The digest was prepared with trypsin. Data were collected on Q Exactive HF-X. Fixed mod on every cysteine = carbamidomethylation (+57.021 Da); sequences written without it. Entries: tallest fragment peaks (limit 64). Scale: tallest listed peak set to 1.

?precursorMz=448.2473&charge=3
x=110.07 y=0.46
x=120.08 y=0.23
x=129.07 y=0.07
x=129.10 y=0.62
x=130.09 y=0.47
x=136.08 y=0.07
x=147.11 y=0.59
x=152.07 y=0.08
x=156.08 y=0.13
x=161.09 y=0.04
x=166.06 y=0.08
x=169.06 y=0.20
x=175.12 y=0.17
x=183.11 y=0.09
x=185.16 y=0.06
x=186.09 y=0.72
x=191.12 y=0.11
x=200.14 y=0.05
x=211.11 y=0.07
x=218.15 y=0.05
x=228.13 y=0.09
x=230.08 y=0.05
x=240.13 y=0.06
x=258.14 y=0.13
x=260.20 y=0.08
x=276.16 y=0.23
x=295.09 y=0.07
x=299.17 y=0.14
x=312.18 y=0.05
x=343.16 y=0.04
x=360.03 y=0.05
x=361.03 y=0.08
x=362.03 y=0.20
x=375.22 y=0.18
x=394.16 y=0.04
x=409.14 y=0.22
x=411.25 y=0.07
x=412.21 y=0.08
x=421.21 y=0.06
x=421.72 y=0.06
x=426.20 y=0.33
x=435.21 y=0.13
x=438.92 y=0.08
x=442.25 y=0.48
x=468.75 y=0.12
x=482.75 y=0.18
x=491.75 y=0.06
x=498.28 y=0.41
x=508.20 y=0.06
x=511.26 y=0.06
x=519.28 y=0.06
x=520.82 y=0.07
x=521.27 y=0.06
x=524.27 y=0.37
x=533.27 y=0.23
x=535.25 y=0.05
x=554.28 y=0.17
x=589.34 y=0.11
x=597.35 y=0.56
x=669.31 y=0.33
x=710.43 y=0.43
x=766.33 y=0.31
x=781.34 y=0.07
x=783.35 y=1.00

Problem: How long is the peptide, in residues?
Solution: The peptide has 11 residues.

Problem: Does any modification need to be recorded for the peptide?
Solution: Yes. On the peptide: formylation on the N-terminus.

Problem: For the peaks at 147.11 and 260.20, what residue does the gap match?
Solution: Taking the difference yields 113.09, in agreement with leucine or isoleucine (L/I), residue mass 113.08.

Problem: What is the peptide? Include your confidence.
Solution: (fo)-HHRPGQQITLK
Conf.: 0.85

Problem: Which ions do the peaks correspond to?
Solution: immonium H at 110.07, y1-H2O at 129.10, y1-NH3 at 130.09, y1 at 147.11, b1 at 166.06, y2 at 260.20, b7-H2O(2+) at 426.20, b7(2+) at 435.21, parent-H2O(3+) at 442.25, b8-H2O(2+) at 482.75, b8(2+) at 491.75, y9(2+) at 520.82, b9-H2O(2+) at 533.27, y10(2+) at 589.34